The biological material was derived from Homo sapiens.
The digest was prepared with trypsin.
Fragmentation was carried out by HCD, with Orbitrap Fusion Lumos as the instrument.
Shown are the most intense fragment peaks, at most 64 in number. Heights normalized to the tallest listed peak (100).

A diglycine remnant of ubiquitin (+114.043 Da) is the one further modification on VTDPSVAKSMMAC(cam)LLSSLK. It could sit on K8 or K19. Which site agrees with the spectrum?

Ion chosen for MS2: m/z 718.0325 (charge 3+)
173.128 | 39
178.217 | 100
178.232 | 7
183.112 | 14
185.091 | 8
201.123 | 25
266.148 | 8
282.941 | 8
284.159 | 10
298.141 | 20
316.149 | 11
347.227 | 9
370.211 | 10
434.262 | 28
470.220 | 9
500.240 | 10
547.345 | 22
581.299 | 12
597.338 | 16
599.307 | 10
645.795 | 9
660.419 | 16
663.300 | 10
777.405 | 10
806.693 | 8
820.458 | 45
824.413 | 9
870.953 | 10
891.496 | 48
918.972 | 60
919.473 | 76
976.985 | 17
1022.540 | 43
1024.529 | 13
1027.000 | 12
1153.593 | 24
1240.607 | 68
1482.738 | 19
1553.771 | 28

The signal assigned to y(7) at 820.458, y(8) at 891.496 and y(11) at 1240.607 is compatible with K8 and not with K19. Answer: K8 (VTDPSVAK(gg)SMMAC(cam)LLSSLK).

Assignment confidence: 0.99
Peak identities: 347.227 [y(3) +SLK] | 434.262 [y(4) +S] | 547.345 [y(5) +L] | 660.419 [y(6) +L] | 820.458 [y(7) +C(cam)] | 891.496 [y(8) +A] | 1022.540 [y(9) +M] | 1153.593 [y(10) +M] | 1240.607 [y(11) +S] | 1482.738 [y(12) +K(gg)] | 1553.771 [y(13) +A] | 777.405 [y(13) 2+] | 918.972 [y(16) 2+ +PSV] | 1027.000 [y(18) 2+ +TD] | 201.123 [b(2) +VT] | 316.149 [b(3) +D] | 500.240 [b(5) +PS] | 599.307 [b(6) +V] | 183.112 [b(2)-H2O] | 298.141 [b(3)-H2O] | 581.299 [b(6)-H2O] | 173.128 [a(2)] | 185.091 [PS internal] | 266.148 [PSV-H2O internal] | 284.159 [PSV internal] | 597.338 [PSVAK(gg) internal] | 919.473 [y(16) 2+ isotope]